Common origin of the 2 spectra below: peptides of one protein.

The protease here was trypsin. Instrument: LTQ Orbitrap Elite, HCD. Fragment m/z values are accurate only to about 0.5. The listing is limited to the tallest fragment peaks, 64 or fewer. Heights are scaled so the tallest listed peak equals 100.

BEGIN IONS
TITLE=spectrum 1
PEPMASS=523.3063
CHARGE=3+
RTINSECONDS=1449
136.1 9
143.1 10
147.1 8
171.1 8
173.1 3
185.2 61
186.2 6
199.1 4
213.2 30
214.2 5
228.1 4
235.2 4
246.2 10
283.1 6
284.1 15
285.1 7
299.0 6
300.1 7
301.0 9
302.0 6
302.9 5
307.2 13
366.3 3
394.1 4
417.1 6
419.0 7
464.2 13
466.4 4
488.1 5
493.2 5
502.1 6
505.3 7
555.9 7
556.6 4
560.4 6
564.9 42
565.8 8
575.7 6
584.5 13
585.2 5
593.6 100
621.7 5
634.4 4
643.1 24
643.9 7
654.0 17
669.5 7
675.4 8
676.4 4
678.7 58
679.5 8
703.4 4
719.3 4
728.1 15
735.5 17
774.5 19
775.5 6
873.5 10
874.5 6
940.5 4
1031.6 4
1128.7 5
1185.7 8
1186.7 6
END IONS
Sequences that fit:
1. IVAVGPGTVVDGKEVK (confidence 99%)
Annotated peaks: y1 at 147.1, a2 at 185.2, b2 at 213.2, y2 at 246.2, b3 at 284.1, y5 at 560.4, y11^2+ at 564.9, y12-H2O^2+ at 584.5, y12^2+ at 593.6, y13^2+ at 643.1, y6 at 675.4, y6 M+1 at 676.4, y14^2+ at 678.7, y15^2+ at 728.1, y7 at 774.5, y7 M+1 at 775.5, y8 at 873.5, y8 M+1 at 874.5, y10 at 1031.6, y11 at 1128.7, y12 at 1185.7, y12 M+1 at 1186.7

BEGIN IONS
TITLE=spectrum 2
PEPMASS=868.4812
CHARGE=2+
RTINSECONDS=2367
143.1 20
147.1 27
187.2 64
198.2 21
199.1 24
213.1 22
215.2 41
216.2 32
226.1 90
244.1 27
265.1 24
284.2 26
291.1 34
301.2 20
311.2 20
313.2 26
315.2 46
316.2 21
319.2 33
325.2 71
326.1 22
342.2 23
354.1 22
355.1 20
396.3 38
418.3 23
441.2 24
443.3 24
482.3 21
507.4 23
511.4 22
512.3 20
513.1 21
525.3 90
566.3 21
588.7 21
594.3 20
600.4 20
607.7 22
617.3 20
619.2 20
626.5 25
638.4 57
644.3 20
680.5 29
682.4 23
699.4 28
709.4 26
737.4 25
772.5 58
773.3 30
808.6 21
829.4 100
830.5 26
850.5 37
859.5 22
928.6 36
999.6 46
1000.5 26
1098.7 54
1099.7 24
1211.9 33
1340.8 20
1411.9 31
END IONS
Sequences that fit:
1. PQVAEIVAVGPGTVVDGK (confidence 99%)
Annotated peaks: y1 at 147.1, y2-NH3 at 187.2, a2 at 198.2, b2 at 226.1, y3-H2O at 301.2, y3 at 319.2, b3 at 325.2, b4 at 396.3, y4 at 418.3, b5-H2O at 507.4, b5 at 525.3, y6-H2O at 600.4, b6 at 638.4, a7 at 709.4, b7 at 737.4, y8 at 772.5, y8 M+1 at 773.3, b8 at 808.6, y9 at 829.4, y9 M+1 at 830.5, prec-H2O^2+ at 859.5, y10 at 928.6, y11 at 999.6, y11 M+1 at 1000.5, y12 at 1098.7, y12 M+1 at 1099.7, y13 at 1211.9, y14 at 1340.8, y15 at 1411.9

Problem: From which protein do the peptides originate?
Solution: Co-chaperonin GroES (groES, B8I5V9, Ruminiclostridium cellulolyticum).

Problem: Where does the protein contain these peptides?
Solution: PQVAEIVAVGPGTVVDGK (35-52), IVAVGPGTVVDGKEVK (40-55).

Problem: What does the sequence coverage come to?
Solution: That is 21 of 94 residues, so 22%.